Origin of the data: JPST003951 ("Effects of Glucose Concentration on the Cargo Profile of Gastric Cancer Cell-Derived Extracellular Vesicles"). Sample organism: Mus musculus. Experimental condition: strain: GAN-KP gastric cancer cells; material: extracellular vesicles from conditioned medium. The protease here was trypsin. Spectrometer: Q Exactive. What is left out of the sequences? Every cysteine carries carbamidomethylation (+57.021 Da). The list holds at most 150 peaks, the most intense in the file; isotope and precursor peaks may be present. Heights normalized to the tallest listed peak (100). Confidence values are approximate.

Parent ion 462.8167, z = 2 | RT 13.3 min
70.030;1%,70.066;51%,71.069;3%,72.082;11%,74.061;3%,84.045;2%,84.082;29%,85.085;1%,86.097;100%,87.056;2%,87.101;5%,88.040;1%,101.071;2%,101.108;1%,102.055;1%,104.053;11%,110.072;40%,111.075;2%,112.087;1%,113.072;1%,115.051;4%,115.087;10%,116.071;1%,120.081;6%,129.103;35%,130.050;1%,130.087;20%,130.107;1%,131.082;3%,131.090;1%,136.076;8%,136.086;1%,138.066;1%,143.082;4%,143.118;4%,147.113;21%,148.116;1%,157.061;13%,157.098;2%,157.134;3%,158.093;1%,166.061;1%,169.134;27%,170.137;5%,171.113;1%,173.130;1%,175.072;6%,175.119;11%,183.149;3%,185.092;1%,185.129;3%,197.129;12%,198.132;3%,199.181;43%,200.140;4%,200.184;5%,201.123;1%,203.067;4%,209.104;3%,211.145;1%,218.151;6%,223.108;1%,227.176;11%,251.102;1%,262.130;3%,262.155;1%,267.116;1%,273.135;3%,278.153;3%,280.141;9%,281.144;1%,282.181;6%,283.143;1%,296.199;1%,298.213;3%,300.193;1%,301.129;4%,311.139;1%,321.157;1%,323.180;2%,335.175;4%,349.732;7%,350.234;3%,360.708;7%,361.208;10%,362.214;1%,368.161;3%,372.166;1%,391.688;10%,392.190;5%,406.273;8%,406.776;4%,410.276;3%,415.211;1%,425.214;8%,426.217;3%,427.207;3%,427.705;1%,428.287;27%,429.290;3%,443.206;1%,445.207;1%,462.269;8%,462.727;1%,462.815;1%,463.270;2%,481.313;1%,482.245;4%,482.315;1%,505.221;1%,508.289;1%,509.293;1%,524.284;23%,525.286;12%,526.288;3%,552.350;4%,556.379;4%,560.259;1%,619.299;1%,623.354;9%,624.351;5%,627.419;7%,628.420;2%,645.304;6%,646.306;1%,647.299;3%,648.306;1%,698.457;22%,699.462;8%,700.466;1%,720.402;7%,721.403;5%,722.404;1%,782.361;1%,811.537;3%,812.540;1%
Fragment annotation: 70.066 immonium P | 71.069 immonium P M+1 | 84.082 immonium K-NH3 | 85.085 immonium K-NH3 M+1 | 86.097 immonium L/I | 87.101 immonium L/I M+1 | 101.108 immonium K | 115.087 int AA-CO | 129.103 y1-H2O | 130.087 y1-NH3 | 130.107 y1-H2O M+1 | 131.090 y1-NH3 M+1 | 143.082 int AA | 147.113 y1 | 148.116 y1 M+1 | 157.134 int LA-CO | 183.149 int PL-CO | 185.129 int LA | 199.181 a2 | 200.140 y2-H2O | 200.184 a2 M+1 | 201.123 y2-NH3 | 211.145 int PL | 218.151 y2 | 227.176 b2 | 282.181 int PLA | 298.213 b3 | 349.732 y7++ | 350.234 y7++ M+1 | 406.273 y8++ | 406.776 y8++ M+1 | 410.276 y4-H2O | 428.287 y4 | 429.290 y4 M+1 | 462.815 prec++ | 556.379 y5 | 627.419 y6 | 628.420 y6 M+1 | 698.457 y7 | 699.462 y7 M+1 | 700.466 y7 M+2 | 811.537 y8 | 812.540 y8 M+1
Peptide: LLAAKPLAK
How sure: 0.99
Mods: none
Elemental formula: C44H81N11O10
Calculated mass: 923.6168 Da
Precursor error: +2.2 ppm
Share of listed intensity explained: 55%
Backbone bonds with an ion: 7 of 8
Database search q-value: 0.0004
Taxon: Mus musculus
Observed mass: 923.619 Da